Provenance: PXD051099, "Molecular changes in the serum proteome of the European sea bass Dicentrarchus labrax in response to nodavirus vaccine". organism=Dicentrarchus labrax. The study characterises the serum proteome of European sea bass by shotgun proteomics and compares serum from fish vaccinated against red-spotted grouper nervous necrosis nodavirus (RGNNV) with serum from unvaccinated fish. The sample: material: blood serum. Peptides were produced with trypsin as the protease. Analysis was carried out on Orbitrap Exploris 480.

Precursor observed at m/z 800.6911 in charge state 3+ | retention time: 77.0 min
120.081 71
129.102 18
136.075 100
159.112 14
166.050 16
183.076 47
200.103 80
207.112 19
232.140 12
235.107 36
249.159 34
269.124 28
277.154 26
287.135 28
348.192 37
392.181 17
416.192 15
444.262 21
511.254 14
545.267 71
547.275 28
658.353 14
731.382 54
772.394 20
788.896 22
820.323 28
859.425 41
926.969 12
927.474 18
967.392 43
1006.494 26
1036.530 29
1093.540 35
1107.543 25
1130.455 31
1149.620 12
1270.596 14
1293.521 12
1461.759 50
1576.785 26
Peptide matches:
* SRDDSC(cam)VFYYTFSNLPSEGR - 99%
Modifications: carbamidomethylation on C6; Intensity explained: 45%; Bond coverage: 10 of 19; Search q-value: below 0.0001
Peak labels:
120.081 71 imm(F)
129.102 18 n/a
136.075 100 imm(Y)
159.112 14 n/a
166.050 16 n/a
183.076 47 n/a
200.103 80 n/a
207.112 19 int(FS-CO)
232.140 12 y_2
235.107 36 int(FS)
249.159 34 n/a
269.124 28 n/a
277.154 26 n/a
287.135 28 n/a
348.192 37 n/a
392.181 17 n/a
416.192 15 n/a
444.262 21 n/a
511.254 14 n/a
545.267 71 y_5
547.275 28 n/a
658.353 14 y_6
731.382 54 n/a
772.394 20 y_7
788.896 22 n/a
820.323 28 b_7
859.425 41 y_8
926.969 12 n/a
927.474 18 n/a
967.392 43 b_8
1006.494 26 y_9
1036.530 29 n/a
1093.540 35 n/a
1107.543 25 y_10
1130.455 31 b_9
1149.620 12 n/a
1270.596 14 y_11
1293.521 12 b_10
1461.759 50 n/a
1576.785 26 n/a